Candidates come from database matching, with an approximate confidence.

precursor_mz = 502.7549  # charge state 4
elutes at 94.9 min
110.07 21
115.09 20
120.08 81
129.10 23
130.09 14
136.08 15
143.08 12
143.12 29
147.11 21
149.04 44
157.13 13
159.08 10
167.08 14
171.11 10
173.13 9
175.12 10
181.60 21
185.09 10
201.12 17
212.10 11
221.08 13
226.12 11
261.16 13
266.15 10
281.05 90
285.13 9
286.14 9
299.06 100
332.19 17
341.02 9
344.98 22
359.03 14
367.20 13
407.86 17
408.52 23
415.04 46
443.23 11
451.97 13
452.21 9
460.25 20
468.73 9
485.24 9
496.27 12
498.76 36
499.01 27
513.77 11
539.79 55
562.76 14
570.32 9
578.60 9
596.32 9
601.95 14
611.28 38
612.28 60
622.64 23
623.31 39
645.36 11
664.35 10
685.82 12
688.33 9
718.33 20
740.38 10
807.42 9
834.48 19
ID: AAPSVTLFPPSSEELQANK + a sodium ion in place of a proton (+21.982 Da) (site open) (40%)
Peak assignments:
m/z 147.11: y(1)
m/z 261.16: y(2)
m/z 332.19: y(3)
m/z 460.25: y(4)
m/z 562.76: y(10)^2+
m/z 611.28: y(11)^2+
m/z 143.08: b(2)
m/z 129.10: y(1)-H2O
m/z 130.09: y(1)-NH3
m/z 443.23: y(4)-NH3
m/z 115.09: a(2)
m/z 120.08: imm F

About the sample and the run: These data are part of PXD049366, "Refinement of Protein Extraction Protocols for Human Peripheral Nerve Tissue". This sample is of Homo sapiens origin. The sample: material: sural nerve tissue, fresh frozen; extract: RIPA buffer then 8 M urea, Bullet Blender; dose: 4700 µg tissue. The proteins underwent trypsin digestion. How were the spectra acquired? On Orbitrap Eclipse, using HCD.